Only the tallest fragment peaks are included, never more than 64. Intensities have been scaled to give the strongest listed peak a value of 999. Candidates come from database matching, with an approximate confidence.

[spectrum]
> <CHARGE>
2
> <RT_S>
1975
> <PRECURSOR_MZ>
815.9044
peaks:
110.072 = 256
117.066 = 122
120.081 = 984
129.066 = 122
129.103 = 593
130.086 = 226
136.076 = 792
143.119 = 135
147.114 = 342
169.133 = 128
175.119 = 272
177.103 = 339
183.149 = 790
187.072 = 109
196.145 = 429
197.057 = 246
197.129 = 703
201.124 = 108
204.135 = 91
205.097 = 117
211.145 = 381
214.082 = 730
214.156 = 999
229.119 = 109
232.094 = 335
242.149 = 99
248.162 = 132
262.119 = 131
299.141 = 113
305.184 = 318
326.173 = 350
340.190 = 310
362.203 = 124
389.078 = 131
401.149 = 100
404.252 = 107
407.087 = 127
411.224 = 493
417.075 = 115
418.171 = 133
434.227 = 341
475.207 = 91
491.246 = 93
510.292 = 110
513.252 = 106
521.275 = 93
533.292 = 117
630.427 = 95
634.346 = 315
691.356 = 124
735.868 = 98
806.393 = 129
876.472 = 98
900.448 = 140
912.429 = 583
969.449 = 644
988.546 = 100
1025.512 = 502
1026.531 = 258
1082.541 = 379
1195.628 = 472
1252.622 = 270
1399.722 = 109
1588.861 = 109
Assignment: SSGFGLIYD[Carbamidomethyl]TVESAK (70%)
Neutral mass: 1629.794 Da
Assignments: immonium F 120.08; y1-H2O 129.10; y1-NH3 130.09; immonium Y 136.08; y1 147.11; y2-NH3 201.12; b3-H2O 214.08; b3 232.09; GFG internal 262.12; y3 305.18; b5-H2O 418.17; y4 434.23; y5 533.29; y6 634.35; y12-H2O²⁺ 691.36; y7 806.39; y8 969.45; y9 1082.54; y10 1195.63; y12 1399.72

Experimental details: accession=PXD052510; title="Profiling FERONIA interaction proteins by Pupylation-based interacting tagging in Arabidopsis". Species sampled: Arabidopsis thaliana. The digesting enzyme was trypsin. Instrument used: Orbitrap Fusion Lumos. Fragmentation used: HCD.